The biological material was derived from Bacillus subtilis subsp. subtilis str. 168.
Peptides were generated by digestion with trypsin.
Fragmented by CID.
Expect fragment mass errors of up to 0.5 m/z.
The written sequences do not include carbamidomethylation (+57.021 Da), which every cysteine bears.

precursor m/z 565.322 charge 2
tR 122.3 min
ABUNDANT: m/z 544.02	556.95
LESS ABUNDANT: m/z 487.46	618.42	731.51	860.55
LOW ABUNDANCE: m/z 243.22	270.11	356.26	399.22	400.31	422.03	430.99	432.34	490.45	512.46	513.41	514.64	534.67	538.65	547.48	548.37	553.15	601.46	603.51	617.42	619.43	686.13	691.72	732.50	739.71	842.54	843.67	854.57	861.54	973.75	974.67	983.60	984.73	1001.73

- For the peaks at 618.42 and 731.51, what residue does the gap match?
  With a residue mass of 113.08, leucine or isoleucine (L/I) matches the gap of 113.09.

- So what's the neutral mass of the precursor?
  M = (m/z − 1.00728) × 2 = 1128.629 Da.

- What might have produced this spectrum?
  {"[Carbamyl]-ILELWREK": "85%", "anything else": "15%"}

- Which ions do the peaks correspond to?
  432.34	y3
618.42	y4
731.51	y5
860.55	y6
430.99	y6^2
973.75	y7
487.46	y7^2
270.11	b2
399.22	b3
512.46	b4
854.57	b6
983.60	b7
601.46	y4-NH3
842.54	y6-H2O
400.31	b3 isotope
619.43	y4 isotope
732.50	y5 isotope
843.67	y6-H2O isotope
861.54	y6 isotope
974.67	y7 isotope
984.73	b7 isotope

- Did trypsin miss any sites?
  No cut occurred after R6, so the count is 1.

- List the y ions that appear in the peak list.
  y3, y4, y5, y6 and y7.